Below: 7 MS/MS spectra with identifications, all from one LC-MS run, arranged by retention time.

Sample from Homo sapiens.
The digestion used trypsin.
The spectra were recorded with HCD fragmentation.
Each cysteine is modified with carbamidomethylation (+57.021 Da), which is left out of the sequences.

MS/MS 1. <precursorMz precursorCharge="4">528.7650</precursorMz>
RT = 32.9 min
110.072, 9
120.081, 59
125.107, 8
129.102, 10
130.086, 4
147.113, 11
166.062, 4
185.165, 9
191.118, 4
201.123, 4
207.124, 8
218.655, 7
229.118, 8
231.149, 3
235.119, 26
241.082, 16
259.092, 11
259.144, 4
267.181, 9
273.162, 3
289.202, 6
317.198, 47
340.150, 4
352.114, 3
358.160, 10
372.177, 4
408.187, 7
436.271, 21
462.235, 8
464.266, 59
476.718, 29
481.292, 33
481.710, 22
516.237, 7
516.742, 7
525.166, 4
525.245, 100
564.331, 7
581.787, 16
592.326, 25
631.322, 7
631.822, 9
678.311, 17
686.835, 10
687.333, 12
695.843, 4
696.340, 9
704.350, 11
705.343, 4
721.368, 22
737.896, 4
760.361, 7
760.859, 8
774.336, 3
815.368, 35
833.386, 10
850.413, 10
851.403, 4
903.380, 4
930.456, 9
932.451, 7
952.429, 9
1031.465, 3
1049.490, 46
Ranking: {"(+42.01)-KFFQEEVIPHHSEWEK": 0.90}
Theoretical neutral mass: 2111.0112 Da
Bond coverage: 10 of 15
Matched peaks: y1 = 147.113, y3 = 462.235, y5 = 678.311, y6 = 815.368, y6 2+ = 408.187, y7 = 952.429, y7 2+ = 476.718, y8 = 1049.490, y8 2+ = 525.245, y9 2+ = 581.787, y10 2+ = 631.322, y11 2+ = 695.843, y12 2+ = 760.361, b6 = 851.403, y1-H2O = 129.102, y1-NH3 = 130.086, y8-H2O = 1031.465, y8-H2O 2+ = 516.237, y11-H2O 2+ = 686.835, y11-NH3 2+ = 687.333, b6-H2O = 833.386, b7-H2O = 932.451, EV-CO internal = 201.123, PH-CO internal = 207.124, EV internal = 229.118, PH internal = 235.119, EE-H2O internal = 241.082, EE internal = 259.092, EEV-H2O internal = 340.150, EEV internal = 358.160, PHH internal = 372.177, PHHSEW internal = 774.336, Imm-H = 110.072, Imm-F = 120.081, y8-H2O 2+ M+1 = 516.742, y10 2+ M+1 = 631.822, y12 2+ M+1 = 760.859

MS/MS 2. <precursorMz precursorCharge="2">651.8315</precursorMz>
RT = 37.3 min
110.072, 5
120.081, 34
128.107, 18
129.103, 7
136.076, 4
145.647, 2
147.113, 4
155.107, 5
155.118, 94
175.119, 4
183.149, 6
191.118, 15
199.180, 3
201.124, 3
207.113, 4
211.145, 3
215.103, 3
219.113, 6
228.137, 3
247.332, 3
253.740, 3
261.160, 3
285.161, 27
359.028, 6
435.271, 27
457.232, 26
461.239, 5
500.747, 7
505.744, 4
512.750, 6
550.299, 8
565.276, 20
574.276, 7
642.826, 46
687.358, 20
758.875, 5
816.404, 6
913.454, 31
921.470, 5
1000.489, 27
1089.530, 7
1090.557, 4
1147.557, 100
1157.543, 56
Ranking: {"(+42.01)-IFSPEHDIFR": 0.90}
Theoretical neutral mass: 1301.6404 Da
Bond coverage: 8 of 9
Matched peaks: y1 = 175.119, y3 = 435.271, y4 = 550.299, y5 = 687.358, y6 = 816.404, y7 = 913.454, y7 2+ = 457.232, y8 = 1000.489, y8 2+ = 500.747, y9 = 1147.557, y9 2+ = 574.276, y9-H2O 2+ = 565.276, b2-H2O = 285.161, a1 = 128.107, precursor-H2O 2+ = 642.826, IF internal = 261.160, Imm-H = 110.072, Imm-F = 120.081

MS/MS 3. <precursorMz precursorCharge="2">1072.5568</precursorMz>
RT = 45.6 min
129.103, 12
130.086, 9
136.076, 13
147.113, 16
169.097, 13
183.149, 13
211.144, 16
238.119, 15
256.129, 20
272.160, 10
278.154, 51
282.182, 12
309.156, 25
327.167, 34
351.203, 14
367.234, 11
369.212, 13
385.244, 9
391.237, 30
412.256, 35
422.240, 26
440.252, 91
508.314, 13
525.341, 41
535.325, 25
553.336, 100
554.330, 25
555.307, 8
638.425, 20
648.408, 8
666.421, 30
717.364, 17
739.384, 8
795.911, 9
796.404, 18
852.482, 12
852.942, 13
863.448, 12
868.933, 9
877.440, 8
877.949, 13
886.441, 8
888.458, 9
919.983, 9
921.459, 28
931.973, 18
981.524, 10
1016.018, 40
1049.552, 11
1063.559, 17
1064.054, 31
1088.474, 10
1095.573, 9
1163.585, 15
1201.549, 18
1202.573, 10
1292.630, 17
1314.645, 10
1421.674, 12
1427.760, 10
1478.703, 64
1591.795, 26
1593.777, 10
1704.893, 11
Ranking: {"LPASALLGEENKGFYYIMK": 0.99}
Theoretical neutral mass: 2143.1024 Da
Bond coverage: 17 of 18
Matched peaks: y1 = 147.113, y2 = 278.154, y3 = 391.237, y5 = 717.364, y7 = 921.459, y8 = 1049.552, y9 = 1163.585, y10 = 1292.630, y11 = 1421.674, y12 = 1478.703, y13 = 1591.795, y13 2+ = 796.404, y14 = 1704.893, y14 2+ = 852.942, y15 2+ = 888.458, y16 2+ = 931.973, y18 2+ = 1016.018, b2 = 211.144, b3 = 282.182, b4 = 369.212, b5 = 440.252, b6 = 553.336, b7 = 666.421, b9 = 852.482, b10 = 981.524, b11 = 1095.573, b14 = 1427.760, b15 2+ = 795.911, b16 2+ = 877.440, y1-H2O = 129.103, y1-NH3 = 130.086, b4-H2O = 351.203, b5-H2O = 422.240, b6-H2O = 535.325, b7-H2O = 648.408, b16-NH3 2+ = 868.933, a2 = 183.149, a5 = 412.256, a6 = 525.341, a7 = 638.425, precursor-H2O 2+ = 1063.559, precursor-NH3 2+ = 1064.054, PA internal = 169.097, PAS-H2O internal = 238.119, PAS internal = 256.129, SAL internal = 272.160, PASA internal = 327.167, SALL internal = 385.244, Imm-Y = 136.076, b16 2+ M+1 = 877.949

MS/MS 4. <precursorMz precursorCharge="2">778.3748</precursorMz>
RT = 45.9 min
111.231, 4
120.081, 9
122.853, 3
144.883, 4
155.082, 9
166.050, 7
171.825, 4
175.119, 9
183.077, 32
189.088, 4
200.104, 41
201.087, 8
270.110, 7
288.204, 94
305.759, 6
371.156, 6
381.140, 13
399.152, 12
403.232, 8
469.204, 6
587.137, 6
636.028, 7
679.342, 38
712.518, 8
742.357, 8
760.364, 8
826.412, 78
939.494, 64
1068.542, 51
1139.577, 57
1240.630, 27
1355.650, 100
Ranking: {"AQDTAELFFEDIR at M+1": 0.90}
Theoretical neutral mass: 1553.7362 Da
Bond coverage: 11 of 12
Matched peaks: y1 = 175.119, y2 = 288.204, y3 = 403.232, y5 = 679.342, y6 = 826.412, y7 = 939.494, y8 = 1068.542, y9 = 1139.577, y10 = 1240.630, y11 = 1355.650, y12 2+ = 742.357, b2 = 200.104, b2-NH3 = 183.077, b4-NH3 = 399.152, b5-H2O = 469.204, AE internal = 201.087, Imm-F = 120.081

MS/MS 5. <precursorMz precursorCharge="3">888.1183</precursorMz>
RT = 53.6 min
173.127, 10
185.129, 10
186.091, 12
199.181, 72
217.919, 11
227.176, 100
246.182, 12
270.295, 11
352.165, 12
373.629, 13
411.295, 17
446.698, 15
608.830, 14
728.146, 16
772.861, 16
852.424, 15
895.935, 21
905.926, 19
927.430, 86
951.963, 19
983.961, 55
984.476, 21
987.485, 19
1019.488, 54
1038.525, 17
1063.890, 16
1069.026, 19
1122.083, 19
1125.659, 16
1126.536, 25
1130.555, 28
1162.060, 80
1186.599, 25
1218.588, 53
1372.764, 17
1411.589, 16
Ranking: {"LLIADVAISASEFM(+15.99)FEETRNYVK": 0.90}
Theoretical neutral mass: 2661.3360 Da
Bond coverage: 9 of 22
Matched peaks: y2 = 246.182, y8 = 1038.525, y15 2+ = 927.430, y16 2+ = 983.961, y17 2+ = 1019.488, y18 2+ = 1069.026, y19 2+ = 1126.536, y20 2+ = 1162.060, y21 2+ = 1218.588, b2 = 227.176, b4 = 411.295, y16-CH4SO 2+ = 951.963, y17-CH4SO 2+ = 987.485, y21-CH4SO 2+ = 1186.599, a2 = 199.181, IA internal = 185.129

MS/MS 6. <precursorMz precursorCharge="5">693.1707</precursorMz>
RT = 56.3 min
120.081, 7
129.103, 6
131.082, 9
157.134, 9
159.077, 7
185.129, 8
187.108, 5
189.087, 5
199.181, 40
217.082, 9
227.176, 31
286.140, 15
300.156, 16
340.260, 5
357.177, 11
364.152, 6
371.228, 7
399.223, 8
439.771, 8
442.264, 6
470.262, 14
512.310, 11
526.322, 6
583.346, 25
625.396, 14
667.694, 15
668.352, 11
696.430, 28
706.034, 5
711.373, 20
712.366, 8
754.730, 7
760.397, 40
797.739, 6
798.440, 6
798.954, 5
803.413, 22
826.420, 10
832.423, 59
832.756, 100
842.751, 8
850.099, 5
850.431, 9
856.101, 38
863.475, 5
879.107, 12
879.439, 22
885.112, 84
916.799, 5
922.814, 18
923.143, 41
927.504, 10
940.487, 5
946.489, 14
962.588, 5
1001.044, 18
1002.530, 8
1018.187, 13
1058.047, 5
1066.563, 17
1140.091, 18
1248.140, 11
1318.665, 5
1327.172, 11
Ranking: {"LLIADVAISASEFMFEETRNYVKQRKAFGK": 0.90}
Theoretical neutral mass: 3460.8177 Da
Bond coverage: 14 of 29
Matched peaks: y8 = 962.588, y15 2+ = 927.504, y16 2+ = 1001.044, y16 3+ = 667.694, y17 2+ = 1066.563, y17 3+ = 711.373, y18 2+ = 1140.091, y18 3+ = 760.397, y19 3+ = 803.413, y20 2+ = 1248.140, y20 3+ = 832.423, y21 3+ = 856.101, y22 2+ = 1327.172, y22 3+ = 885.112, y23 3+ = 922.814, y24 3+ = 946.489, b2 = 227.176, b3 = 340.260, b5 = 526.322, b6 = 625.396, b7 = 696.430, y1-H2O = 129.103, y2-NH3 = 187.108, y17-NH3 2+ = 1058.047, y22-NH3 2+ = 1318.665, a2 = 199.181, SA-CO internal = 131.082, IA-CO internal = 157.134, SA internal = 159.077, IA internal = 185.129, SE-CO internal = 189.087, SE internal = 217.082, ADV internal = 286.140, IAD internal = 300.156, ADVA internal = 357.177, SEF internal = 364.152, VAIS internal = 371.228, IADV internal = 399.223, Imm-F = 120.081, y20 3+ M+1 = 832.756, y23 3+ M+1 = 923.143

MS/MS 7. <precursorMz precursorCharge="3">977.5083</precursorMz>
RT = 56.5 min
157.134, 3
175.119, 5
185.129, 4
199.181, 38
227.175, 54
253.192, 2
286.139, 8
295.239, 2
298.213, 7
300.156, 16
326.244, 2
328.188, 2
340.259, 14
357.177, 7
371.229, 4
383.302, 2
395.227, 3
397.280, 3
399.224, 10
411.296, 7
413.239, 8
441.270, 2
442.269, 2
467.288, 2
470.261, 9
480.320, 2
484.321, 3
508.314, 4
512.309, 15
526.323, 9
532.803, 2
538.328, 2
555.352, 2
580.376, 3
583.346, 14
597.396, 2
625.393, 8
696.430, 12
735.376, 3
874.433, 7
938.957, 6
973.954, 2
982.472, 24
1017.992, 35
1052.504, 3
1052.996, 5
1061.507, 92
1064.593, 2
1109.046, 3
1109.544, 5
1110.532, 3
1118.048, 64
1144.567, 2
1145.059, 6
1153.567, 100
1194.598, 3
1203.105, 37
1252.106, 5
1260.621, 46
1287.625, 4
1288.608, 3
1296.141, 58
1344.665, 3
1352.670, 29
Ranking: {"LLIADVAISASEFMFEETRNYVKQR": 0.99}
Theoretical neutral mass: 2929.5008 Da
Bond coverage: 14 of 24
Matched peaks: y1 = 175.119, y8 = 1064.593, y8 2+ = 532.803, y11 2+ = 735.376, y13 2+ = 874.433, y14 2+ = 938.957, y15 2+ = 982.472, y16 2+ = 1017.992, y17 2+ = 1061.507, y18 2+ = 1118.048, y19 2+ = 1153.567, y20 2+ = 1203.105, y21 2+ = 1260.621, y22 2+ = 1296.141, y23 2+ = 1352.670, b2 = 227.175, b3 = 340.259, b4 = 411.296, b5 = 526.323, b6 = 625.393, b7 = 696.430, y15-NH3 2+ = 973.954, y17-H2O 2+ = 1052.504, y17-NH3 2+ = 1052.996, y18-H2O 2+ = 1109.046, y18-NH3 2+ = 1109.544, y19-H2O 2+ = 1144.567, y19-NH3 2+ = 1145.059, y20-NH3 2+ = 1194.598, y21-NH3 2+ = 1252.106, y22-NH3 2+ = 1287.625, b5-H2O = 508.314, a2 = 199.181, a4 = 383.302, a6 = 597.396, IA-CO internal = 157.134, IA internal = 185.129, ADV internal = 286.139, LIA internal = 298.213, IAD internal = 300.156, ADVA internal = 357.177, VAIS internal = 371.229, IADV internal = 399.224, LIAD internal = 413.239